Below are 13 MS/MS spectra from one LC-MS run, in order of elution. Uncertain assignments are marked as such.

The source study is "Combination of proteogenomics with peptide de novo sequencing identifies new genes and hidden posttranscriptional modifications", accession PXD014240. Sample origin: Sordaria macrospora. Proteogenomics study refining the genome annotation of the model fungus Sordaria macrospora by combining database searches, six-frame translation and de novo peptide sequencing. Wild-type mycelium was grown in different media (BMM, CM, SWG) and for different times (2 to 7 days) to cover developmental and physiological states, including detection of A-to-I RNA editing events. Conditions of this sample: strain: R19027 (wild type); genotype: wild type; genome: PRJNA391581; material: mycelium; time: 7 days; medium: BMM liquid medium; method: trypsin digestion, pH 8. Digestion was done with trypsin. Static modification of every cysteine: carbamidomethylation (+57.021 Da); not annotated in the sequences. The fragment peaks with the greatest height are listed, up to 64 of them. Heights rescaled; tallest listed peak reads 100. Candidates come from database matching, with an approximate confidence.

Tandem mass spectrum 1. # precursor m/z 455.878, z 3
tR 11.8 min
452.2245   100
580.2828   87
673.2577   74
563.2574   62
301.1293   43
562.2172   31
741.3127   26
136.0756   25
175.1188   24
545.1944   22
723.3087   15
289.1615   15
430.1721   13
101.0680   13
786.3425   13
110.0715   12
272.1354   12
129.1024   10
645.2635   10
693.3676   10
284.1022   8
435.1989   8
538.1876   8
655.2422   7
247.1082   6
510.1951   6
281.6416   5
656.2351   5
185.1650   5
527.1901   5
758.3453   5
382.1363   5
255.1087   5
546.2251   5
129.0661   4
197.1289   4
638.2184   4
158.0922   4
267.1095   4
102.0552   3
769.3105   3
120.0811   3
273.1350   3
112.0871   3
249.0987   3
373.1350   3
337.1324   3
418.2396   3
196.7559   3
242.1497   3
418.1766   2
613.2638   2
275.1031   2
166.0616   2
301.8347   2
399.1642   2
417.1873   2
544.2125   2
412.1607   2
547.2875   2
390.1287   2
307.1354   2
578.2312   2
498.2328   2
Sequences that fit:
  YHEDQLQYNR (prob. 0.99)
Intensity explained: 77%; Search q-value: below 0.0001; Protein: Uncharacterized protein (SMACR_07800, A0A8S8ZH30); Measured neutral mass: 1364.612 Da; Stretches of unproven order: Y1-H2
Peak assignments:
E immonium: 102.0552
H immonium: 110.0715
R-NH3 immonium: 112.0871
Y immonium: 136.0756
y1-NH3: 158.0922
y1: 175.1188
internal QL: 242.1497
internal HE-H2O: 249.0987
internal HE: 267.1095
y2-NH3: 272.1354
a2: 273.1350
y2: 289.1615
b2: 301.1293
b5 2+: 337.1324
internal EDQ: 373.1350
internal HED: 382.1363
b3-H2O: 412.1607
b3: 430.1721
y3-NH3: 435.1989
y3: 452.2245
internal HEDQ: 510.1951
b4-H2O: 527.1901
b4: 545.1944
y4-NH3: 563.2574
y4: 580.2828
a5: 645.2635
b5-H2O: 655.2422
b5-NH3: 656.2351
b5: 673.2577
y5: 693.3676
a6: 758.3453
b6-NH3: 769.3105
b6: 786.3425

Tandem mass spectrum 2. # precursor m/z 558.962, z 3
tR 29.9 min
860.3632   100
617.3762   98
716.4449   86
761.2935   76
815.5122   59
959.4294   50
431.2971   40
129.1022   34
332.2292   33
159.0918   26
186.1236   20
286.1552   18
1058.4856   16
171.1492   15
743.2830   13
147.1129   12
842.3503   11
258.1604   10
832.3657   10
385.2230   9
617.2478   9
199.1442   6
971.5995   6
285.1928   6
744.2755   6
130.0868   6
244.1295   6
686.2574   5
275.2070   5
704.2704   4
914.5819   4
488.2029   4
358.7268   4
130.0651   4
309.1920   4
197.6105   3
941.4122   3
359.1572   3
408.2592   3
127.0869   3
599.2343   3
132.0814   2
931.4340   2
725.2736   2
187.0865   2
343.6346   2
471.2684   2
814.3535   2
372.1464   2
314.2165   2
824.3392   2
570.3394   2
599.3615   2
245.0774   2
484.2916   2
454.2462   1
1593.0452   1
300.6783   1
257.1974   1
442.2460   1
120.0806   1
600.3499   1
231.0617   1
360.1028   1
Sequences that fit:
  KDDEESGVVVWVGKK (prob. 0.99)
Intensity explained: 95%; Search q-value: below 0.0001; Protein: Uncharacterized protein (SMACR_07574, A0A8S9A1C1); Measured neutral mass: 1673.864 Da; Stretches of unproven order: K1-D2
Peak assignments:
y1-H2O: 129.1022
y1-NH3: 130.0868
y1: 147.1129
W immonium: 159.0918
internal VV-CO: 171.1492
internal GK: 186.1236
internal VV: 199.1442
internal DD: 231.0617
b2: 244.1295
internal DE: 245.0774
y2-H2O: 257.1974
internal VW-CO: 258.1604
y2: 275.2070
internal VGK: 285.1928
internal VW: 286.1552
y5-NH3 2+: 300.6783
y5 2+: 309.1920
y3-H2O: 314.2165
y3: 332.2292
b6-H2O 2+: 343.6346
y6 2+: 358.7268
b3: 359.1572
internal DDE: 360.1028
b7-H2O 2+: 372.1464
internal VVW: 385.2230
y7 2+: 408.2592
y4: 431.2971
internal VWVG: 442.2460
internal WVGK: 471.2684
internal VVVW: 484.2916
b4: 488.2029
b5-H2O: 599.2343
y5-NH3: 600.3499
b5: 617.2478
y5: 617.3762
b6-H2O: 686.2574
b6: 704.2704
y6: 716.4449
b7-H2O: 743.2830
b7-NH3: 744.2755
b7: 761.2935
y7: 815.5122
a8: 832.3657
b8-H2O: 842.3503
b8: 860.3632
y8: 914.5819
a9: 931.4340
b9-H2O: 941.4122
b9: 959.4294
y9: 971.5995

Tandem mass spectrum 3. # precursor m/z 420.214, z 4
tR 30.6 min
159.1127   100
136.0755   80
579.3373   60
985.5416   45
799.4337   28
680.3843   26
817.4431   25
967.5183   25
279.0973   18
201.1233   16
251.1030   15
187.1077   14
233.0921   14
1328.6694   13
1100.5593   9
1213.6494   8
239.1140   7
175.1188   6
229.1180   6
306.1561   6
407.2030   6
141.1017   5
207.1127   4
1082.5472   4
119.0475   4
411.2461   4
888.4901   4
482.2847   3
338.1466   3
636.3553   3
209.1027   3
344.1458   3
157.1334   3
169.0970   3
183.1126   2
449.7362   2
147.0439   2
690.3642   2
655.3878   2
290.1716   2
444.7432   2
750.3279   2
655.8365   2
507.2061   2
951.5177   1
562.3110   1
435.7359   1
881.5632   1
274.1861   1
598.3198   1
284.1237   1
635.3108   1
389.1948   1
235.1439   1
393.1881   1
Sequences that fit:
  SVYDLDPAHTPAHVR (prob. 0.99)
Intensity explained: 90%; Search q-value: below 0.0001; Protein: KTI12 protein (SMACR_02247, A0A8S8ZEA6); Measured neutral mass: 1676.827 Da; Stretches of unproven order: S1-V2
Peak assignments:
Y immonium: 136.0755
a2: 159.1127
b2-H2O: 169.0970
y1: 175.1188
b2: 187.1077
internal DL-CO: 201.1233
internal AH: 209.1027
internal DL: 229.1180
internal HT: 239.1140
internal YD-CO: 251.1030
y2: 274.1861
internal YD: 279.0973
internal DPA: 284.1237
y5 2+: 290.1716
internal PAH: 306.1561
internal DLD: 344.1458
internal PAHT: 407.2030
y3: 411.2461
y8-H2O 2+: 435.7359
y8 2+: 444.7432
y4: 482.2847
internal YDLD: 507.2061
y5-NH3: 562.3110
y5: 579.3373
y11-H2O 2+: 598.3198
y12-H2O 2+: 655.8365
y6: 680.3843
y7-H2O: 799.4337
y7: 817.4431
y9-H2O: 967.5183
y9: 985.5416
y10-H2O: 1082.5472
y10: 1100.5593
y11: 1213.6494
y12: 1328.6694

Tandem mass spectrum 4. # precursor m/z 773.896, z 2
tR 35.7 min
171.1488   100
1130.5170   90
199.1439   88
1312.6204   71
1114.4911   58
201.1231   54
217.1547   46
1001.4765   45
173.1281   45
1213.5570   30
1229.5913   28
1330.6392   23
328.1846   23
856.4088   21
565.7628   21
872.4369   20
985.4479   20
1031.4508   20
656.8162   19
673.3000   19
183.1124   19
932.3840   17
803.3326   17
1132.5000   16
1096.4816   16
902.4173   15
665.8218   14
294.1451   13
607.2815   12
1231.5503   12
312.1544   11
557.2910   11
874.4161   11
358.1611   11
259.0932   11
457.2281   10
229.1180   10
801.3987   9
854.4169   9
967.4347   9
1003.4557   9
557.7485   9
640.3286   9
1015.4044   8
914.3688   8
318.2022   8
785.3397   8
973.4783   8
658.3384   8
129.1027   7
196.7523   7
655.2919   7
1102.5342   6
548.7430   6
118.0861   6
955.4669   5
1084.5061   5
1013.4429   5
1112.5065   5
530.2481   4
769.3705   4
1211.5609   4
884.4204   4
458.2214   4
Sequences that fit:
  VVEESEKAEEVTVV (prob. 0.99)
Intensity explained: 66%; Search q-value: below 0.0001; Protein: Protein farnesyltransferase/geranylgeranyltransferase type-1 subunit alpha (SMACR_03092, A0A8S8ZDD7); Measured neutral mass: 1545.777 Da; Stretches of unproven order: S5-E6
Peak assignments:
y1: 118.0861
a2: 171.1488
internal VT-CO: 173.1281
internal VT-H2O: 183.1124
b2: 199.1439
internal VT: 201.1231
y2: 217.1547
internal VE: 229.1180
internal EE: 259.0932
y3: 318.2022
b3: 328.1846
internal VEE: 358.1611
b4: 457.2281
internal EKAE: 458.2214
b10 2+: 565.7628
b6-H2O: 655.2919
b12-H2O 2+: 656.8162
b12 2+: 665.8218
b6: 673.3000
b7: 801.3987
b8-H2O: 854.4169
b8: 872.4369
a9: 973.4783
b9: 1001.4765
b10-H2O: 1112.5065
b10: 1130.5170
b11: 1229.5913
b12-H2O: 1312.6204
b12: 1330.6392

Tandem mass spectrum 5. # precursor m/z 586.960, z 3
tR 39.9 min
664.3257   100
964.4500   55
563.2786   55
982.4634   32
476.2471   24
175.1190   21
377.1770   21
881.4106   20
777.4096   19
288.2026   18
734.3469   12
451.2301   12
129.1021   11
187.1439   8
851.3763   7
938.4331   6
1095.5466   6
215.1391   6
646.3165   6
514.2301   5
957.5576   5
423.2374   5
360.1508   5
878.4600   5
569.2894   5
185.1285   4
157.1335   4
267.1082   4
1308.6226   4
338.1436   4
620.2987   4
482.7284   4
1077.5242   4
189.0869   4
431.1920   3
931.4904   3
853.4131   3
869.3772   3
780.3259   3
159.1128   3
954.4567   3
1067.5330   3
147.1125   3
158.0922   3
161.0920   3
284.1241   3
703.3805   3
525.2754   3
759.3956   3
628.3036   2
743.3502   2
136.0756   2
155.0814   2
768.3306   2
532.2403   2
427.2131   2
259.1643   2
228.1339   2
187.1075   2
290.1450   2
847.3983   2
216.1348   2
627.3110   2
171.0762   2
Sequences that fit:
  IAEHPGEFTITSVSDR (prob. 0.99)
Intensity explained: 80%; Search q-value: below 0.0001; Protein: Nucleoporin POM152 (SMACR_03501, A0A8S8ZKJ1); Measured neutral mass: 1757.858 Da; Stretches of unproven order: I1-A2, E3-H4, P5-E7
Peak assignments:
internal PG: 155.0814
a2: 157.1335
y1-NH3: 158.0922
internal SV-CO: 159.1128
internal TS-CO: 161.0920
internal TS-H2O: 171.0762
y1: 175.1190
b2: 185.1285
internal SV: 187.1075
internal TI-CO: 187.1439
internal TS: 189.0869
internal TI: 215.1391
internal EH: 267.1082
internal PGE: 284.1241
y2: 290.1450
internal AEH: 338.1436
y3-NH3: 360.1508
y3: 377.1770
a4: 423.2374
internal PGEF: 431.1920
b4: 451.2301
y4: 476.2471
b9-H2O 2+: 482.7284
internal PGEFT: 532.2403
y5: 563.2786
y6-H2O: 646.3165
y6: 664.3257
b7: 734.3469
y7-H2O: 759.3956
y7: 777.4096
y8: 878.4600
b8: 881.4106
b9-H2O: 964.4500
b9: 982.4634
b10: 1095.5466

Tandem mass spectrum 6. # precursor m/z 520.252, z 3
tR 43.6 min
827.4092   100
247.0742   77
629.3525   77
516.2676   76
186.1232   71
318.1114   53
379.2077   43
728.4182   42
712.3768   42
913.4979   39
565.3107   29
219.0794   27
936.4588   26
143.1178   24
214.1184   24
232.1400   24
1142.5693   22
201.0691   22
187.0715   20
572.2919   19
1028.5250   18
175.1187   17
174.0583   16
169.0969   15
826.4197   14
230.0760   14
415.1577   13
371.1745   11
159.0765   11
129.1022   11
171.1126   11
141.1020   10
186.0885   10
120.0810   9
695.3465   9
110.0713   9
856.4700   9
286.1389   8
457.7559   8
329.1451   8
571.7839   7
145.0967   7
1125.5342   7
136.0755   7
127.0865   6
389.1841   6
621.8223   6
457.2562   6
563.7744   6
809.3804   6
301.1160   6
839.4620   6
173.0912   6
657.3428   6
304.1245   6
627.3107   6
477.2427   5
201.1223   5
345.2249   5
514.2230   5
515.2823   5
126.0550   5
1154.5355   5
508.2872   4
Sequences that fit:
  MDAVNDGQVLHFGR (prob. 0.99)
Intensity explained: 56%; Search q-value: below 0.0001; Protein: Alanyl-transfer RNA synthetases family profile domain-containing protein (SMACR_01229, A0A8S8ZQ46); Measured neutral mass: 1557.734 Da; Stretches of unproven order: M1-D2
Peak assignments:
H immonium: 110.0713
F immonium: 120.0810
internal AV-CO: 143.1178
internal DA-CO: 159.0765
internal AV: 171.1126
y1: 175.1187
internal GQ: 186.0885
internal DA: 187.0715
a2: 219.0794
internal ND: 230.0760
y2: 232.1400
b2: 247.0742
internal DAV: 286.1389
internal DGQ: 301.1160
b3: 318.1114
internal VND: 329.1451
y3: 379.2077
internal NDGQ: 415.1577
y8 2+: 457.2562
y4: 516.2676
y10 2+: 571.7839
y5: 629.3525
y6: 728.4182
y7: 856.4700
y8: 913.4979
y9: 1028.5250
y10-NH3: 1125.5342
y10: 1142.5693
Apparently also in the isolation window: NVNFGYGIR, 2+, precursor 520.27. Ions: b2 214.1184, y3 345.2249, y4 508.2872, y5 565.3107, y6 712.3768, y7 826.4197

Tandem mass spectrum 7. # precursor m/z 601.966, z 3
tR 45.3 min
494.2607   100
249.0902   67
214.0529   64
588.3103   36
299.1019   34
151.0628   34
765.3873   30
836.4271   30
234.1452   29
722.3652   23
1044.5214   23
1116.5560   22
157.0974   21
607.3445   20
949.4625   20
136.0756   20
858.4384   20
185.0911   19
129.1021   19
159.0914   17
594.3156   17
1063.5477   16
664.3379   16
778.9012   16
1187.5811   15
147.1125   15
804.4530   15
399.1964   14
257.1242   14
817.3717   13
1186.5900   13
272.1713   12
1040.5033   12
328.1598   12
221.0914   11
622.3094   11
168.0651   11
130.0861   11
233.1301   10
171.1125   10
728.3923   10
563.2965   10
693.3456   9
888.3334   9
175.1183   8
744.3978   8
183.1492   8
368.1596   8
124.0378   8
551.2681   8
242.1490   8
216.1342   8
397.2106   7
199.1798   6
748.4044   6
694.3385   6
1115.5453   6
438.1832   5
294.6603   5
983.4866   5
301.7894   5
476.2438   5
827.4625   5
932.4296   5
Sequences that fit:
  TM[Oxidation]LGAQAAWNHLPYSK (prob. 0.99)
Intensity explained: 43%; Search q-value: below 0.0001; Protein: AB hydrolase-1 domain-containing protein (SMACR_09322, A0A8S8ZMF7); Measured neutral mass: 1802.876 Da; Stretches of unproven order: T1-M2, L3-G4, A5-Q6
Peak assignments:
y1-H2O: 129.1021
y1-NH3: 130.0861
Y immonium: 136.0756
y1: 147.1125
W immonium: 159.0914
b2-CH4SO: 185.0911
y2-H2O: 216.1342
a2: 221.0914
y2: 234.1452
internal LGA: 242.1490
b2: 249.0902
internal GAQ: 257.1242
internal GAQA: 328.1598
y3: 397.2106
y4-H2O: 476.2438
y4: 494.2607
internal WNHL: 551.2681
y5: 607.3445
y12 2+: 693.3456
y6: 744.3978
y7: 858.4384
y8: 1044.5214
y9: 1115.5453
y10: 1186.5900

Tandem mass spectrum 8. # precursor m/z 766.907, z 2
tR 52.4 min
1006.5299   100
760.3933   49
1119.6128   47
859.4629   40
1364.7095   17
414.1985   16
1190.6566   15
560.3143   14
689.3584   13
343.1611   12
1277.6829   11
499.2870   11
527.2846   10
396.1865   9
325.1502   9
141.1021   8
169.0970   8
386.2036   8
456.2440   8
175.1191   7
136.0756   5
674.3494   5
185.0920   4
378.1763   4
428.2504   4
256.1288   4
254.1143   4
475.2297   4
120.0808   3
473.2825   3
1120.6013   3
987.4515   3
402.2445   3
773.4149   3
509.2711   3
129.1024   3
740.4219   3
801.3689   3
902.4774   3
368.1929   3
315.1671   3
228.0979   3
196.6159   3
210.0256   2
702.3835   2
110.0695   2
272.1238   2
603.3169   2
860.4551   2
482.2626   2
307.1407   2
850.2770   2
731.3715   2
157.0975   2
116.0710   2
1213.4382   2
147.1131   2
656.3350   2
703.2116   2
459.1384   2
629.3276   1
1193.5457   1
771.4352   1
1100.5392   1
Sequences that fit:
  APSSAIFVAESAGAVR (prob. 0.99)
Intensity explained: 86%; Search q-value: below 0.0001; Protein: Uncharacterized protein (SMACR_00001, A0A8S8ZK00); Measured neutral mass: 1531.799 Da; Stretches of unproven order: A1-P2, G13-V15
Peak assignments:
F immonium: 120.0808
a2: 141.1021
internal PS-CO: 157.0975
b2: 169.0970
y1: 175.1191
internal PS: 185.0920
internal PSS-H2O: 254.1143
b3: 256.1288
internal PSS: 272.1238
a4: 315.1671
b4-H2O: 325.1502
b4: 343.1611
a5: 386.2036
b5-H2O: 396.1865
y4: 402.2445
b5: 414.1985
internal PSSAI: 456.2440
y5: 473.2825
a6: 499.2870
b6-H2O: 509.2711
b6: 527.2846
y6: 560.3143
internal PSSAIF: 603.3169
b7-H2O: 656.3350
b7: 674.3494
y7: 689.3584
y8: 760.3933
b8: 773.4149
y9: 859.4629
y10: 1006.5299
y11: 1119.6128
y12: 1190.6566
y13: 1277.6829
y14: 1364.7095

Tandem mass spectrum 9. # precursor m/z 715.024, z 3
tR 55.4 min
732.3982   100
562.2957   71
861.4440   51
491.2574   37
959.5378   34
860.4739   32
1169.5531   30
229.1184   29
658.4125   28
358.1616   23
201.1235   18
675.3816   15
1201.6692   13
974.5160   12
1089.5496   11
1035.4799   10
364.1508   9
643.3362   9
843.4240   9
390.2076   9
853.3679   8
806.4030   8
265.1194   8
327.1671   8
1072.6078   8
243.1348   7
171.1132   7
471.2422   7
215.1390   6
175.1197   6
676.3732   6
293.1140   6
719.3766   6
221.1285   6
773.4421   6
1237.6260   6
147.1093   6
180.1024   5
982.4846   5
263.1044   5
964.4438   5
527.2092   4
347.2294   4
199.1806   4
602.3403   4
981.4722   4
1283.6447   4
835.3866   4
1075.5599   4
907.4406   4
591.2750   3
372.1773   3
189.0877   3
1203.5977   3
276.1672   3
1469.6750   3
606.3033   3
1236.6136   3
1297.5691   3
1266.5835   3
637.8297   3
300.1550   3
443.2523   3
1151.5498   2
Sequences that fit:
  STKPTQYTFDLEGLATNTR (prob. 0.90)
Intensity explained: 58%; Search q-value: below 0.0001; Protein: AB hydrolase-1 domain-containing protein (SMACR_00561, A0A8S9A1V1); Measured neutral mass: 2142.050 Da; Stretches of unproven order: S1-T2, K3-Q6
Peak assignments:
internal GL: 171.1132
y1: 175.1197
b2: 189.0877
internal LE-CO: 215.1390
internal LE: 243.1348
internal FD: 263.1044
internal YT: 265.1194
y2: 276.1672
b3-NH3: 300.1550
internal PTQ: 327.1671
internal TFD: 364.1508
y3: 390.2076
y4: 491.2574
internal YTFD: 527.2092
y5: 562.2957
internal PTQYT: 591.2750
b6: 643.3362
y6: 675.3816
y7: 732.3982
b7: 806.4030
y8-H2O: 843.4240
y8: 861.4440
b8: 907.4406
y9: 974.5160
y10: 1089.5496
b10-H2O: 1151.5498
b10: 1169.5531
y11: 1236.6136
Apparently also in the isolation window: VEEIVSDPTLSLK, 2+, precursor 715.39. Ions: b2 229.1184, y3 347.2294, b3 358.1616, b4 471.2422, y6 658.4125, y7 773.4421, y8 860.4739, y9 959.5378, y11 1201.6692

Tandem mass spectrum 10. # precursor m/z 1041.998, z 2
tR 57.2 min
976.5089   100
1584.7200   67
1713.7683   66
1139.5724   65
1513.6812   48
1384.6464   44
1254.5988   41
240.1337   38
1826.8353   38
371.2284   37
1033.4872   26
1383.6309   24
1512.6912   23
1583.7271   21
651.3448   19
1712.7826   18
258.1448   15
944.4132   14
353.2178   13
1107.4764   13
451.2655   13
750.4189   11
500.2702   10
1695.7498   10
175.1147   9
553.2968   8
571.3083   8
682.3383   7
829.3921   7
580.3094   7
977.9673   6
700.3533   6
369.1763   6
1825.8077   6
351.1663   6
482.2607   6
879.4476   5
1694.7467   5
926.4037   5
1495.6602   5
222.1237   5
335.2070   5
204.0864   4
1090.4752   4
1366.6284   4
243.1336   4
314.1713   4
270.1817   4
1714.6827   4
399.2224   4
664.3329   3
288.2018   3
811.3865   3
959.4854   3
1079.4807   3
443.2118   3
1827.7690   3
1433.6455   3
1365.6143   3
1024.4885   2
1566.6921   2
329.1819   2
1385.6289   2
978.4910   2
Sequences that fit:
  EKIEAEEDYPEVAEYLR (prob. 0.99)
Intensity explained: 64%; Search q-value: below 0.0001; Protein: Ankyrin repeat protein (SMACR_07338, A0A8S8ZEH9); Measured neutral mass: 2081.981 Da; Stretches of unproven order: E1-K2, L16-R17
Peak assignments:
b2-H2O: 240.1337
internal IE: 243.1336
b2: 258.1448
y2: 288.2018
internal IEA: 314.1713
b3-H2O: 353.2178
b3: 371.2284
internal IEAE: 443.2118
y3: 451.2655
b4-H2O: 482.2607
b4: 500.2702
b5-H2O: 553.2968
b5: 571.3083
y4: 580.3094
y5: 651.3448
b6-H2O: 682.3383
b6: 700.3533
y6: 750.4189
b7-H2O: 811.3865
b7: 829.3921
y7: 879.4476
b8-H2O: 926.4037
b8: 944.4132
y8-NH3: 959.4854
y8: 976.5089
parent-NH3 2+: 1033.4872
a9: 1079.4807
b9: 1107.4764
y9: 1139.5724
y10: 1254.5988
y11-H2O: 1365.6143
y11-NH3: 1366.6284
y11: 1383.6309
y12-NH3: 1495.6602
y12: 1512.6912
y13-NH3: 1566.6921
y13: 1583.7271
y14-H2O: 1694.7467
y14-NH3: 1695.7498
y14: 1712.7826

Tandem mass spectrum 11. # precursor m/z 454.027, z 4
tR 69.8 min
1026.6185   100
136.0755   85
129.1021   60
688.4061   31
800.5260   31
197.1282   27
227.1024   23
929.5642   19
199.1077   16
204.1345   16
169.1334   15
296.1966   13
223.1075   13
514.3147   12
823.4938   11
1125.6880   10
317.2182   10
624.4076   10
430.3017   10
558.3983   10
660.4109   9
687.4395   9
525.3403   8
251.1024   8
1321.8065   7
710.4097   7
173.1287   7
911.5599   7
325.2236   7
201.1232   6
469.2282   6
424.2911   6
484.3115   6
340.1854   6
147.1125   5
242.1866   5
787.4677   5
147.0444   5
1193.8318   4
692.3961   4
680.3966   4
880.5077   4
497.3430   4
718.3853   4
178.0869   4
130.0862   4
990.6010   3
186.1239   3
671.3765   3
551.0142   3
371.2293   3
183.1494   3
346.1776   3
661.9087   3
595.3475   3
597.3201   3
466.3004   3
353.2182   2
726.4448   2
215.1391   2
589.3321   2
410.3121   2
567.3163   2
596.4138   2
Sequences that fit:
  YSLKPVVPELEKLLGK (prob. 0.99)
Intensity explained: 86%; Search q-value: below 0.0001; Protein: Phosphoglycerate kinase (SMACR_03048, A0A8S8ZW14); Measured neutral mass: 1812.079 Da; Stretches of unproven order: Y1-S2, L3-K4
Peak assignments:
y1-H2O: 129.1021
y1-NH3: 130.0862
Y immonium: 136.0755
y1: 147.1125
internal PV-CO: 169.1334
internal SL-CO: 173.1287
y2-H2O: 186.1239
internal PV: 197.1282
internal PE-CO: 199.1077
internal SL: 201.1232
y2: 204.1345
a2: 223.1075
internal PE: 227.1024
internal LK: 242.1866
b2: 251.1024
internal PVV: 296.1966
y3: 317.2182
internal KPV: 325.2236
internal PEL: 340.1854
b3-H2O: 346.1776
internal LEK-H2O: 353.2182
internal LEK: 371.2293
internal KPVV: 424.2911
y4: 430.3017
internal PELE: 469.2282
internal LEKL: 484.3115
y5: 558.3983
b5: 589.3321
internal PELEK: 597.3201
a6: 660.4109
b6-NH3: 671.3765
y6: 687.4395
b6: 688.4061
b12 2+: 692.3961
internal PELEKL: 710.4097
b7: 787.4677
y7: 800.5260
y8-H2O: 911.5599
y8: 929.5642
y9: 1026.6185
y10: 1125.6880
y12: 1321.8065

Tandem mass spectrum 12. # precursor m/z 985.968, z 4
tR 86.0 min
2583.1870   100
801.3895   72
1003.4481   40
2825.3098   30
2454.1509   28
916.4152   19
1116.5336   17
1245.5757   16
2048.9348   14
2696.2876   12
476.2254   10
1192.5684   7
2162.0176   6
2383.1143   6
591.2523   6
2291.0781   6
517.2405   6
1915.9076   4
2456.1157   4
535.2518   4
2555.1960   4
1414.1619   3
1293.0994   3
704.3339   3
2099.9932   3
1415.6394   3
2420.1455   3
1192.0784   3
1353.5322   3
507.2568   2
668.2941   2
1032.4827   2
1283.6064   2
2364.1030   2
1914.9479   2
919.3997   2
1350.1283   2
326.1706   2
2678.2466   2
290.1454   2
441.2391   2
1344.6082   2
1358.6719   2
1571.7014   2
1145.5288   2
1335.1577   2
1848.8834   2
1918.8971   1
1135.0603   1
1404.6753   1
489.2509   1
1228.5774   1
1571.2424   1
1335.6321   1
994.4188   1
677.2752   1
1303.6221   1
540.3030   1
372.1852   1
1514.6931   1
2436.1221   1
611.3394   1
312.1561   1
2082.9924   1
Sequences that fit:
  YGGGSLPDEEKFASLINHPSPADAEIEISDPIDWDR (prob. 0.90)
Intensity explained: 81%; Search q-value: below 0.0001; Protein: Uncharacterized protein (SMACR_04197, A0A8S8ZMU5); Measured neutral mass: 3939.843 Da; Stretches of unproven order: Y1-L6, P7-K11, F12-H18, P19-S20, P21-D23, D35-R36
Peak assignments:
y2: 290.1454
internal LPD: 326.1706
y3: 476.2254
a6: 507.2568
b6-H2O: 517.2405
b6: 535.2518
y4: 591.2523
y5: 704.3339
y6: 801.3895
y7: 916.4152
y8: 1003.4481
y9: 1116.5336
y10: 1245.5757
y11: 1358.6719
y25 2+: 1404.6753
b18: 1915.9076
b20-NH3: 2082.9924
b20: 2099.9932
b23: 2383.1143
b24-H2O: 2436.1221
b24: 2454.1509
a25: 2555.1960
b25: 2583.1870
b26-H2O: 2678.2466
b26: 2696.2876
b27: 2825.3098

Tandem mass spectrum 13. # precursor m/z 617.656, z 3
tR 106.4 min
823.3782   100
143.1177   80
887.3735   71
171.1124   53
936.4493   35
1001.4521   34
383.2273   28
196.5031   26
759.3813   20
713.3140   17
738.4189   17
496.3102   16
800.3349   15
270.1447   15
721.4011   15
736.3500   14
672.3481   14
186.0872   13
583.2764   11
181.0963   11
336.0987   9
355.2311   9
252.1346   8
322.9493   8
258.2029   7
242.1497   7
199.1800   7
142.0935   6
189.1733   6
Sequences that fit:
  GLANPTALLLSSMM[Oxidation]M[Oxidation]LR (prob. 0.40)
  GLANPTALLLSSM[Oxidation]MM[Oxidation]LR (prob. 0.30)
  GLANPTALLLSSM[Oxidation]M[Oxidation]MLR (prob. 0.20)
These differ only in where the modification sits.
Protein: Isocitrate dehydrogenase [NAD] subunit 2, mitochondrial (SMACR_00855, A0A8S9A8N9); Measured neutral mass: 1849.946 Da
Peak assignments, taking the likeliest candidate:
a2: 143.1177
b2: 171.1124
internal AN: 186.0872
b3: 242.1497
internal PTA-H2O: 252.1346
internal PTA: 270.1447
internal PTAL: 383.2273
internal PTALL: 496.3102
y5: 713.3140
y6-CH4SO: 736.3500
b8: 738.4189
y6: 800.3349
y7-CH4SO: 823.3782
y7: 887.3735